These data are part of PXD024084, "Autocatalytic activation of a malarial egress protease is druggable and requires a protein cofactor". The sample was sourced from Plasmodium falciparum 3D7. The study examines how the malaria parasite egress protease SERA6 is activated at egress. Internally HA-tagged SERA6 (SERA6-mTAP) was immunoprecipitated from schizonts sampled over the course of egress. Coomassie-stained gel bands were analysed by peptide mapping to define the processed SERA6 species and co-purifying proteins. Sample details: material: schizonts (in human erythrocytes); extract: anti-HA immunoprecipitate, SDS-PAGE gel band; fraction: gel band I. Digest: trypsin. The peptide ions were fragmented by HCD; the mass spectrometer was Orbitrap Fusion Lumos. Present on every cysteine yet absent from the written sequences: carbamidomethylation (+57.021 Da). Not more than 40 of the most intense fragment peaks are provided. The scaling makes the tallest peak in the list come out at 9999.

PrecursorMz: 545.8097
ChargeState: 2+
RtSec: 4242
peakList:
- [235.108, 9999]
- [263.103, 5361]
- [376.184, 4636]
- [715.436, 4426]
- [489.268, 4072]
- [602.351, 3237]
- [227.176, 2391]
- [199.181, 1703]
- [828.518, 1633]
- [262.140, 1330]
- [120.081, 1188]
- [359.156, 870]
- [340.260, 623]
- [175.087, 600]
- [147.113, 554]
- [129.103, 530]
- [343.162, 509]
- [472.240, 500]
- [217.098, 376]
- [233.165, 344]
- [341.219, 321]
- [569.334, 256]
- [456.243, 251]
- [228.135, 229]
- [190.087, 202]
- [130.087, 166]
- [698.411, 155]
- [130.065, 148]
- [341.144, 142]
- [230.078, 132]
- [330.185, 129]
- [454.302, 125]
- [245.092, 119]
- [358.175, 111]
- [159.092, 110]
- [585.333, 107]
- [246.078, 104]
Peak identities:
mz,ion
147.113,y1
262.140,y2
828.518,y7
263.103,b2
376.184,b3
489.268,b4
602.351,b5
715.436,b6
129.103,y1-H2O
130.087,y1-NH3
359.156,y3-NH3
472.240,y4-NH3
585.333,y5-NH3
698.411,y6-NH3
245.092,b2-H2O
358.175,b3-H2O
235.108,a2
199.181,internal IL-CO
227.176,internal IL
228.135,internal LN
230.078,internal ND
340.260,internal ILI
341.219,internal ILN
343.162,internal LND
454.302,internal LILN
456.243,internal ILND
120.081,imm F
Best hit: DFILILNDK (prob. 0.98)
Monoisotopic mass: 1089.6070 Da | Error: -2.0 ppm | Intensity explained: 95% | Backbone bonds with an ion: 7 of 8 | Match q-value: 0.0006 | From protein: Rhoptry-associated protein 2 (PF3D7_0501600, Q8I484) | Residues: 132-140 | Stretches of unproven order: D1-F2